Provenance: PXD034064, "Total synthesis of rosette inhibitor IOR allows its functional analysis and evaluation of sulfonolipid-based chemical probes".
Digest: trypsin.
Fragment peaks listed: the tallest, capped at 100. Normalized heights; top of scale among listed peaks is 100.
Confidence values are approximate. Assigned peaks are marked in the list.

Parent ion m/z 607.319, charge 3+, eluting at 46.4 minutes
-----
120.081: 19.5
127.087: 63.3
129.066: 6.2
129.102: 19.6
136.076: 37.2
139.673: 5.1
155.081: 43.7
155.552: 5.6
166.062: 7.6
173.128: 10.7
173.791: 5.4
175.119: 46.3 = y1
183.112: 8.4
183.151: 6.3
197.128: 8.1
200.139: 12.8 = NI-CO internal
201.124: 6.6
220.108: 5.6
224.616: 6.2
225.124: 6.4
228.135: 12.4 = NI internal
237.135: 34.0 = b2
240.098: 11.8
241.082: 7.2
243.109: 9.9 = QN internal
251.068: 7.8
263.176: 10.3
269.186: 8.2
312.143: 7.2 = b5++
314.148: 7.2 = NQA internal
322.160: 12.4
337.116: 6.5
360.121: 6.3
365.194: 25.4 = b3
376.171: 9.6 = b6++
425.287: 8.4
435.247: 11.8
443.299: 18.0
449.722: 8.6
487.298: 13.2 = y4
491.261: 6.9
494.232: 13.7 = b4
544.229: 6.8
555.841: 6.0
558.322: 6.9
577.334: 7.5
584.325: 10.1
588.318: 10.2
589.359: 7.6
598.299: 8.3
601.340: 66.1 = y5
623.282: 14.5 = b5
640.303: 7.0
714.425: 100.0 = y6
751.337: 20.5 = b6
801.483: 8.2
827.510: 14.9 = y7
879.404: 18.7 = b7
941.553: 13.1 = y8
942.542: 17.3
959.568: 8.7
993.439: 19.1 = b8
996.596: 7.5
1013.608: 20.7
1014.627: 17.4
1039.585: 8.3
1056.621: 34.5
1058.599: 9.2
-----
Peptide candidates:
* VHQEEQQNIINQALR: firm
PTMs: none; Monoisotopic mass: 1818.9337 Da; Species: Echinicola pacifica; Precursor neutral mass: 1818.935 Da